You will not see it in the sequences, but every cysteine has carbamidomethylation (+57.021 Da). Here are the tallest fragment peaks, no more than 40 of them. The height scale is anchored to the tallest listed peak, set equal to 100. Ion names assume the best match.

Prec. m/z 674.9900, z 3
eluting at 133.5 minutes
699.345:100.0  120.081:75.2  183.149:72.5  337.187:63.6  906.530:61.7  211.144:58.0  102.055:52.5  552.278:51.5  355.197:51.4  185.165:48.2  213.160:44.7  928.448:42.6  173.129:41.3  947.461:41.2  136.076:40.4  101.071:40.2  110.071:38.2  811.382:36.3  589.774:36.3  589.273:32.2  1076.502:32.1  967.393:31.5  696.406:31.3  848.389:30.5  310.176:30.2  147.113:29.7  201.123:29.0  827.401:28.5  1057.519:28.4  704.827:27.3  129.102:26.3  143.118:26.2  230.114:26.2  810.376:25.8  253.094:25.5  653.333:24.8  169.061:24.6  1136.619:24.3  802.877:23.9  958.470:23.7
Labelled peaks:
  147.113 y1 +K
  310.176 y2 +Y
  552.278 y4 +NQ
  699.345 y5 +F
  827.401 y6 +Q
  928.448 y7 +T
  704.827 y11(2+)
  811.382 y13(2+) +NV
  129.102 y1-18
  810.376 y6-17
  802.877 y13-17(2+)
  169.061 b2-18
  848.389 b8-18
  947.461 b9-18
  1076.502 b10-18
  589.273 b11-18(2+)
  589.774 b11-17(2+)
  102.055 a1
  230.114 int TQ
  253.094 int HD
  101.071 imm. Q
  110.071 imm. H
  120.081 imm. F
  136.076 imm. Y
Proposed peptide: EGTINVHDVETQFNQYK picked at isotope +1
Certainty: strong
PTMs: none | Bonds covered: 8 of 16 | Neutral mass: 2021.948 Da (M+1 peak) | Residues the ladder does not order: E1-I4, N5-V6, H7-E10, N14-Q15

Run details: Sample origin: Homo sapiens. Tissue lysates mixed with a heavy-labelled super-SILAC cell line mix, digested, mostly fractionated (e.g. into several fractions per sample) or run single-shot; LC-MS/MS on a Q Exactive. Proteins were subjected to digestion with trypsin. These are HCD spectra.